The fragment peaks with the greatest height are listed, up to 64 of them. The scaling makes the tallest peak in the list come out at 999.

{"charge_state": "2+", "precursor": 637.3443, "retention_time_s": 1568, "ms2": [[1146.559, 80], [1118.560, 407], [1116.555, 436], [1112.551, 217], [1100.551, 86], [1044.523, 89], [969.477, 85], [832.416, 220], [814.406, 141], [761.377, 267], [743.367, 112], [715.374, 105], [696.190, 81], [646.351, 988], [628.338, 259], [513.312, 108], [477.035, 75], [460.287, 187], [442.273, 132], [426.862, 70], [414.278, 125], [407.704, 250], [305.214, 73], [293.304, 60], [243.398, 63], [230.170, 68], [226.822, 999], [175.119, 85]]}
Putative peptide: (tmtpro)-HAN(deam)GEIATR, near certain
Mods: a TMTpro tag on the N-terminus and deamidation on N3
Molecular formula: C47[13C]7H89N15[15N]2O18
Precursor error: -0.5 ppm
Backbone bonds with an ion: 5 of 8
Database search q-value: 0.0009
Residues whose order the peaks leave open: G4-E5, I6-T8
Peak annotations:
175.12 → y1 +R
460.29 → y4 +IAT
646.35 → y6 +GE
761.38 → y7 +N(deam)
832.42 → y8 +A
442.27 → b1 +(tmtpro)-H
513.31 → b2 +A
628.34 → b3 +N(deam)
814.41 → b5 +GE
407.70 → b5^2
743.37 → y7-H2O
414.28 → a1
305.21 → intact tag

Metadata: Protein digestion was performed with trypsin. Acquisition instrument: Orbitrap Fusion Lumos.